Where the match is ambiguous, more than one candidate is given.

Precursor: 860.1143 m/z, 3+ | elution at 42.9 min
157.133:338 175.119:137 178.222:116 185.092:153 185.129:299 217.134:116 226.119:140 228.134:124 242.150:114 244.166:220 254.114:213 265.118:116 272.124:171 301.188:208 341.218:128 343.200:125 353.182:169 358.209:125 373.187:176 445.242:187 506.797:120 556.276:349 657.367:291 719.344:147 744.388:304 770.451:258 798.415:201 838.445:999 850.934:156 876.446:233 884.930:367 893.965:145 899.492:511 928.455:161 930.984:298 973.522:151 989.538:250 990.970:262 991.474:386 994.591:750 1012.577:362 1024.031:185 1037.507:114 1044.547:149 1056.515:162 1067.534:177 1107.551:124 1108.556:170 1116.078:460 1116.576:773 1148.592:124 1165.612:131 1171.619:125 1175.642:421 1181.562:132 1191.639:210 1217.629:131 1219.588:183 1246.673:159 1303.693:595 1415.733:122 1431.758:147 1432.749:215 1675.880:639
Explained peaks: 838.445 [y14(2+)], 1116.576 [y20(2+) isotope], 1675.880 [y14], 1303.693 [y11], 899.492 [y7], 1116.078 [y20(2+)], 1175.642 [y9], 1012.577 [y8], 556.276 [int. PSSVGQ], 157.133 [a2], 744.388 [y20(3+)], 185.129 [b2], 930.984 [y16(2+)], 657.367 [y5], 770.451 [y6], 244.166 [y2], 1432.749 [y12 isotope], 254.114 [int. PSS-18], 445.242 [b4], 1024.031 [y18(2+)], 373.187 [int. QPF], 272.124 [int. PSS], 1246.673 [y10], 185.092 [int. PS], 1431.758 [y12], 893.965 [y15-17(2+)], 226.119 [int. QP], 358.209 [y3], 1107.551 [y20-17(2+)], 228.134 [int. IN], 506.797 [y8(2+)]
Matches:
* ALYPSSVGQPFQGAYLEINK(cam)NPK (70%)
Observed mass: 2577.321 Da

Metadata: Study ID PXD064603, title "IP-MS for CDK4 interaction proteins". The biological source of the sample is Homo sapiens. Sample details: strain: HEK-293T; material: cells; genotype: Flag empty vector; treatment: anti-Flag immunoprecipitation; time: 48 h after transfection; extract: Flag M2-agarose pull-down, SDS-PAGE. Cleaved with trypsin. MS2 spectra: HCD, acquired on Orbitrap Fusion Lumos.